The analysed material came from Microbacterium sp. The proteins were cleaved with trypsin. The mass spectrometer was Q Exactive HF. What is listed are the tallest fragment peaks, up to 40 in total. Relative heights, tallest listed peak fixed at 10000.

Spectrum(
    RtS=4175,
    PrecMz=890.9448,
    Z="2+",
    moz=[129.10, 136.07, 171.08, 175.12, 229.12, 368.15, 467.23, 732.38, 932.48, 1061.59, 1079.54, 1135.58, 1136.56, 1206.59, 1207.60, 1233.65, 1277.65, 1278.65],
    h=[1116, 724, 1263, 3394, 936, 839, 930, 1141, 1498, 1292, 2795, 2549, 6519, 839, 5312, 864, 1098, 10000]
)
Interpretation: AGSTSVAAGFAQ(deam)SDELIR
Certainty: 0.85
Elemental formula: C75H121N21O29 | Theoretical neutral mass: 1779.8639 Da | Error: +6.3 ppm | Explained intensity: 71% | Bonds covered: 7 of 17
Fragment ions: 175.12 is y1, 732.38 is y6, 932.48 is y8, 1079.54 is y9, 1136.56 is y10, 1207.60 is y11, 1278.65 is y12